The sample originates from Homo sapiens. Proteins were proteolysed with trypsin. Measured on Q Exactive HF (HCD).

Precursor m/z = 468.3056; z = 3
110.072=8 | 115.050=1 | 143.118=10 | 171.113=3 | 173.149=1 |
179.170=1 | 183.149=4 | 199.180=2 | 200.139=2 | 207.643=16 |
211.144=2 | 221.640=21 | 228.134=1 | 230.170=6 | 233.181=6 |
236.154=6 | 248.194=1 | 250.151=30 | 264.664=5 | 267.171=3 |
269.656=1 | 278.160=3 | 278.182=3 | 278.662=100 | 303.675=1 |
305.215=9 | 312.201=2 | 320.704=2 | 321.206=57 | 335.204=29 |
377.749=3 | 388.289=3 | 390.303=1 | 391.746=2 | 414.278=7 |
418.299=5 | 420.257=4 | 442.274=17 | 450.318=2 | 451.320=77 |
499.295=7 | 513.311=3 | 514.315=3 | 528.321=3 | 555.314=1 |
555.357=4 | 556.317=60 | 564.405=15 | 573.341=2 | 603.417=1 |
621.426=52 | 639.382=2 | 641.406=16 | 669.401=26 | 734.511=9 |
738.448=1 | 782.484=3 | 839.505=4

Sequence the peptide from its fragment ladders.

A precursor at m/z 468.3056 with charge 3+ means a neutral mass of 1401.895 Da.

y ladder, starting at 19.018 for water plus a proton, read from the C-terminus:
y1 451.320: +432.302 = K(+304.21)
y2 564.405: +113.085 = L/I
y3 621.426: +57.021 = G
y4 734.511: +113.085 = L/I
What is left from the last y ion to MH+: 668.39 = a gap, not read here

b series read N-terminus first; origin at a proton (1.007):
b1 442.274: +441.267 = H with the terminal +304.21
b2 499.295: +57.021 = G
b3 556.317: +57.022 = G
b4 669.401: +113.084 = L/I
b5 782.484: +113.083 = L/I
b6 839.505: +57.021 = G
Last b ion to MH+ minus water: 545.39 = a gap, perhaps K(+304.21) + L/I

The spectrum matches [TMTpro]-HGGLLGIK[TMTpro], whose calculated mass is 1401.895 Da. Note that the steps do not separate L from I.

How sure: 0.99
Peak labels: 451.32 = y1 | 564.41 = y2 | 621.43 = y3 | 734.51 = y4 | 442.27 = b1 | 221.64 = b1 2+ | 499.30 = b2 | 250.15 = b2 2+ | 556.32 = b3 | 278.66 = b3 2+ | 669.40 = b4 | 335.20 = b4 2+ | 782.48 = b5 | 391.75 = b5 2+ | 839.51 = b6 | 420.26 = b6 2+ | 603.42 = y3-H2O | 269.66 = b3-H2O 2+ | 414.28 = a1 | 528.32 = a3 | 641.41 = a4 | 115.05 = internal GG | 143.12 = internal GL-CO | 171.11 = internal GL | 228.13 = internal GGL | 110.07 = immonium H | 305.22 = intact tag